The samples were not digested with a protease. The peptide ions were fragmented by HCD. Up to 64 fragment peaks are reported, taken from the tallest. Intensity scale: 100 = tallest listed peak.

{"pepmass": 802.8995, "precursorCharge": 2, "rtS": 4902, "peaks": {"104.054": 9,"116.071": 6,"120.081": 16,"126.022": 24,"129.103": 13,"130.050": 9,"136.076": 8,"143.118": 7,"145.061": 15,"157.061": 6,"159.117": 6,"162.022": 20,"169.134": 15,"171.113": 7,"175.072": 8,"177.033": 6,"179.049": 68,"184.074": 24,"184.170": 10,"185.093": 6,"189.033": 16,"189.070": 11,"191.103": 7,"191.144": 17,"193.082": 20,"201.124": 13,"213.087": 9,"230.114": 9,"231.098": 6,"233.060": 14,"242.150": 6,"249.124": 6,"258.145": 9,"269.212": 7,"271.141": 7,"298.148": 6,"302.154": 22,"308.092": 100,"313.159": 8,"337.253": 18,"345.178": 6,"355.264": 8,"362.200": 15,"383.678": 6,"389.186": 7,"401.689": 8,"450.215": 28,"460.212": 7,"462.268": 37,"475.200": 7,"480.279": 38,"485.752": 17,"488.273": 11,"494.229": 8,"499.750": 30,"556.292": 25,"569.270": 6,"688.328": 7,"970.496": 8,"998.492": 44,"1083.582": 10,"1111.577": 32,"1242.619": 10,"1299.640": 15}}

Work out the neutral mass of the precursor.
1603.784 Da, from (m/z − 1.00728) × 2.

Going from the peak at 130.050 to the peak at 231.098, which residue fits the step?
The gap is 101.048, which matches threonine (T), residue mass 101.048.

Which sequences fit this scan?
(ac)-STARTENPVIMGLSS
Probability: 99%

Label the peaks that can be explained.
193.082 (y2) | 494.229 (y5) | 130.050 (b1) | 231.098 (b2) | 688.328 (b6) | 401.689 (b7²⁺) | 450.215 (b8²⁺) | 998.492 (b9) | 499.750 (b9²⁺) | 1111.577 (b10) | 556.292 (b10²⁺) | 1242.619 (b11) | 1299.640 (b12) | 175.072 (y2-H2O) | 345.178 (y4-H2O) | 213.087 (b2-H2O) | 970.496 (a9) | 1083.582 (a10) | 258.145 (GLS internal) | 302.154 (IMG internal) | 389.186 (MGLS internal) | 104.054 (imm(M))

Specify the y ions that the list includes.
y2 and y5.

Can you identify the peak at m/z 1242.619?
m/z 1242.619 is due to b11, that is, the first 11 residues (STARTENPVIM), charge 1+.

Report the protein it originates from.
Probable ATP-dependent RNA helicase DDX6 (Ddx6, P54823), residues 2 to 16.